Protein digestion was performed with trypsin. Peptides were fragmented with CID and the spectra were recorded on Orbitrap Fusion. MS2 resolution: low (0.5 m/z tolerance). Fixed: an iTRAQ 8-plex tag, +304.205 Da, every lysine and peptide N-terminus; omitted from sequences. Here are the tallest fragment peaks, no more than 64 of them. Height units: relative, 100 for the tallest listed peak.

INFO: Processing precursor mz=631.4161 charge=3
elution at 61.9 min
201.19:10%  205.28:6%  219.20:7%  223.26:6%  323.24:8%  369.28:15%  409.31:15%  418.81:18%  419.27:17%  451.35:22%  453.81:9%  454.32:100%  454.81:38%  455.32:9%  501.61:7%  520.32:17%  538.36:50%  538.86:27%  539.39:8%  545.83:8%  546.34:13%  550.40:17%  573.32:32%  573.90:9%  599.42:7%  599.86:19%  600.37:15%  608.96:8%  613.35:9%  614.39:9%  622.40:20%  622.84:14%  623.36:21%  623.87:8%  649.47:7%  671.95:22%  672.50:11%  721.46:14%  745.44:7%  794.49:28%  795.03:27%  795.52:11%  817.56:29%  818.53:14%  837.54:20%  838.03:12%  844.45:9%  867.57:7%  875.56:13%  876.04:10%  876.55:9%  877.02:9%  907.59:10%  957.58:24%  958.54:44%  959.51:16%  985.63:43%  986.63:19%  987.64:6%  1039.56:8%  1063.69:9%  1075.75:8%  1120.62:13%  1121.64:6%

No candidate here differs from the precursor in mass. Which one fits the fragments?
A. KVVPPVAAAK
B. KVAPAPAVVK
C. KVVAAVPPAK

Choice B (KVAPAPAVVK). A count of matched b and y ions gives 5 for A, 15 for B and 6 for C.

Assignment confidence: 99%
Identified fragments:
369.28	b1 2+
409.31	y5 2+
418.81	b2 2+
451.35	y1
454.32	b3 2+
538.36	b5 2+
550.40	y2
622.40	b7 2+
649.47	y3
671.95	b8 2+
721.46	b9 2+
817.56	y5
907.59	b3
985.63	y7
1039.56	y8-NH3
1075.75	b5